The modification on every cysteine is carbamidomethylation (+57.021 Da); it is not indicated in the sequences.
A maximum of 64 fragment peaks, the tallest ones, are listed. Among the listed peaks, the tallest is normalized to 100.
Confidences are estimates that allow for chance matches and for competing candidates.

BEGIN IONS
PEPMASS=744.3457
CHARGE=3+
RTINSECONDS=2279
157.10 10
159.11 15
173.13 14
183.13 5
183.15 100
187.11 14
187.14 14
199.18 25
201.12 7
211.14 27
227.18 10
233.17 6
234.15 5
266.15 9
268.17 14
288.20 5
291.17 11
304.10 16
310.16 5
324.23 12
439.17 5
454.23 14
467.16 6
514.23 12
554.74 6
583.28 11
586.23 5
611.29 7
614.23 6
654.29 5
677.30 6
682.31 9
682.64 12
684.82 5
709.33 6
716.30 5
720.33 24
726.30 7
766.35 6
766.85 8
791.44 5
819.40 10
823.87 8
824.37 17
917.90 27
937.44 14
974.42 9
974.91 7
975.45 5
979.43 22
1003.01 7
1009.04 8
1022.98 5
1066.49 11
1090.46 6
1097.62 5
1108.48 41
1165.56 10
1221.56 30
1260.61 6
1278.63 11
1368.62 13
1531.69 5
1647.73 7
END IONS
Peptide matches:
* VSPIGMDYFIECVHEYGSK [0.99]
Precursor mass error: +3.5 ppm
Explained intensity: 65%
Backbone bonds with an ion: 16 of 18
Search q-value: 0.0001
Peak assignments: 234.15 y2, 291.17 y3, 454.23 y4, 583.28 y5, 720.33 y6, 819.40 y7, 979.43 y8, 1108.48 y9, 554.74 y9++, 1221.56 y10, 611.29 y10++, 1368.62 y11, 684.82 y11++, 1531.69 y12, 766.35 y12++, 823.87 y13++, 917.90 y15++, 974.42 y16++, 1022.98 y17++, 682.31 y17+++, 1066.49 y18++, 187.11 b2, 1090.46 y9-H2O, 266.15 b3-H2O, 159.11 a2, 183.15 internal PI-CO, 211.14 internal PI, 268.17 internal PIG, 304.10 internal GMD, 514.23 internal PIGMD, 682.64 y17+++ isotope, 766.85 y12++ isotope

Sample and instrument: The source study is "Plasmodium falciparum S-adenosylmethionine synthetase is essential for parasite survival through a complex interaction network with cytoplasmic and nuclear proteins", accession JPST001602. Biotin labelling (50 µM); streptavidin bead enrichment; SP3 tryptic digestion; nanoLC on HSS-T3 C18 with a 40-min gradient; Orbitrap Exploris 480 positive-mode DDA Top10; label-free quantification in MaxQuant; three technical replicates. The sample: organism: Plasmodium falciparum; strain: NF54; extract: streptavidin pull-down of biotinylated proteins; method: nanoLC-MS/MS Orbitrap Exploris 480 DDA positive mode. Enzyme: trypsin. The peptide ions were fragmented by HCD.